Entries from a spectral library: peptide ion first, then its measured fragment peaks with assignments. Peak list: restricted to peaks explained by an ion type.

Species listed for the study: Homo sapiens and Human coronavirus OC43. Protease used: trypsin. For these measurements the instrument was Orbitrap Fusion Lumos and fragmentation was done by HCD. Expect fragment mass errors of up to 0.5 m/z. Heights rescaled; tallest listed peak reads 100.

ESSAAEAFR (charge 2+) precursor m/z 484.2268
101.92 14 a1
158.04 22 y1-NH3
175.10 17 y1
189.05 16 a2
199.05 16 b2-H2O
217.10 10 b2
286.12 18 b3-H2O
322.23 15 y2
357.14 31 b4-H2O
393.06 56 y3
394.09 9 y3 13C
428.16 11 b5-H2O
504.25 8 y4-H2O
522.19 71 y4
523.29 11 y4 13C
593.26 100 y5
594.27 24 y5 13C
647.18 6 y6-NH3
664.30 36 y6
665.24 8 y6 13C
751.28 48 y7
752.28 13 y7 13C
Est. probability: 99%

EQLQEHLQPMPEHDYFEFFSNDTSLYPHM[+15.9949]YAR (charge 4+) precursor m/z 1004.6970
258.15 14 b2
347.40 15 y5++
395.95 54 y6++
477.30 17 y7++
556.28 9 y4
628.06 13 b5 or y10++
693.21 9 y5
765.23 10 b6
790.30 100 y6
791.34 41 y6 13C
856.98 15 b14++
878.33 14 b7
879.47 10 b7 13C
938.63 14 b15++
953.32 33 y7
954.46 19 y7 13C
988.42 16 b8-H2O or y16-H2O++
989.50 25 b8-NH3
1012.34 8 b16++
1066.37 12 y8
1067.57 15 b17-H2O++
1150.25 30 b18++
1153.60 18 y9
1234.58 13 b10
1235.61 11 b10 13C
Est. probability: 99%

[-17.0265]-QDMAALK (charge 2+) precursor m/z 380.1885
85.96 100 imm. L/I
129.09 31 y1-H2O
147.11 27 y1
331.13 13 y3
358.15 18 b3
359.15 4 b3 13C
402.25 6 y4
429.19 25 b4
430.26 3 b4 13C
472.18 6 a5
500.21 10 b5
Est. probability: 95%